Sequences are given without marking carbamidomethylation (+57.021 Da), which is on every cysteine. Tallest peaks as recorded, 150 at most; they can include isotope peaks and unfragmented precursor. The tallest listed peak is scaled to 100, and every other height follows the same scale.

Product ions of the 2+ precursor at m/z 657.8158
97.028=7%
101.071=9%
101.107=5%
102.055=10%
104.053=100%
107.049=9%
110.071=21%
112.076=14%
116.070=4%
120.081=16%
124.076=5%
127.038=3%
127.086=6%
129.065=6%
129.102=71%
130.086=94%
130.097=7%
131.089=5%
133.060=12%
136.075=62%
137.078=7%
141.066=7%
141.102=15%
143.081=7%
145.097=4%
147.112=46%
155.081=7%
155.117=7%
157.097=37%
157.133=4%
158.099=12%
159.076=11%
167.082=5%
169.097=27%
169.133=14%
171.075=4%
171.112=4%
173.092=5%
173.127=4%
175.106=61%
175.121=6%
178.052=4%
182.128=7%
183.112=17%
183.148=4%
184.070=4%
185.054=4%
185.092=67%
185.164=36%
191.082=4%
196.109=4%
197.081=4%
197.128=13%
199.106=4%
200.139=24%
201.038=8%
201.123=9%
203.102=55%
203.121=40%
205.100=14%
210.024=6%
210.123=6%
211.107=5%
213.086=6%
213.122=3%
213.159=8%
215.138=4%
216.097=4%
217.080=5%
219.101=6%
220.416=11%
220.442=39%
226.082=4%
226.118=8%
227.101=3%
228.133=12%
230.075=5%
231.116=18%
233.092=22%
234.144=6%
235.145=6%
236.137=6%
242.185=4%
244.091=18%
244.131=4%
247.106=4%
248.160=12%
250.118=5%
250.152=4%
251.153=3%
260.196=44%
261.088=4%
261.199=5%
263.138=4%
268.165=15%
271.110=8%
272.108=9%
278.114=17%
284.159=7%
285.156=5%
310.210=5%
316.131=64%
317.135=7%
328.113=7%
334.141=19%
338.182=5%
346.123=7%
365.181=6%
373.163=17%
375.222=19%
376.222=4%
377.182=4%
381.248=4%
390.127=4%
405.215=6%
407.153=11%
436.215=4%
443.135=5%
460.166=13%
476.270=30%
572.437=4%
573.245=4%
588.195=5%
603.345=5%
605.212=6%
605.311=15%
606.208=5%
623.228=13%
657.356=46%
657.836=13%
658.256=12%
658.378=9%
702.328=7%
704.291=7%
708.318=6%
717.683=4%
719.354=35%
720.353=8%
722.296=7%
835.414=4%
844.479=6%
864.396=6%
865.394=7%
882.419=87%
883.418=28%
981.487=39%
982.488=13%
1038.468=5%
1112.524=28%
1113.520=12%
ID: TTMVYNETDLK
P(correct): 99%
Mods: none | Chemical formula: C56H91N13O21S | Calculated mass: 1313.6173 Da | Precursor error: -0.2 ppm | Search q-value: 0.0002 | Taxon: Plasmodium falciparum | Order taken from the database: none
Ions assigned: 147.112 (y(1)), 260.196 (y(2)), 375.222 (y(3)), 476.270 (y(4)), 605.311 (y(5)), 719.354 (y(6)), 882.419 (y(7)), 981.487 (y(8)), 1112.524 (y(9)), 203.102 (b(2)), 334.141 (b(3)), 129.102 (y(1)-H2O), 130.086 (y(1)-NH3), 242.185 (y(2)-H2O), 702.328 (y(6)-NH3), 865.394 (y(7)-NH3), 185.092 (b(2)-H2O), 316.131 (b(3)-H2O), 175.106 (a(2)), 203.121 (internal MV-CO), 205.100 (internal TM-CO), 216.097 (internal NE-CO), 217.080 (internal TD), 226.082 (internal NE-H2O), 231.116 (internal MV), 233.092 (internal TM), 235.145 (internal VY-CO), 244.091 (internal NE), 250.118 (internal YN-CO), 263.138 (internal VY), 278.114 (internal YN), 328.113 (internal ETD-H2O), 346.123 (internal ETD), 377.182 (internal VYN), 407.153 (internal YNE), 460.166 (internal NETD), 101.107 (imm. K), 102.055 (imm. E), 104.053 (imm. M), 136.075 (imm. Y), 131.089 (y(1)-NH3+i), 137.078 (imm. Y+i), 261.199 (y(2)+i), 317.135 (b(3)-H2O+i), 376.222 (y(3)+i), 720.353 (y(6)+i), 883.418 (y(7)+i), 982.488 (y(8)+i), 1113.520 (y(9)+i)

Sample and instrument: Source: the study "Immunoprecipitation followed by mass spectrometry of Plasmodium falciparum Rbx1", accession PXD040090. The specimen is from Plasmodium falciparum 3D7. Proteins were subjected to digestion with trypsin. Mass spectrometer: Q Exactive HF. Fragmentation method: HCD.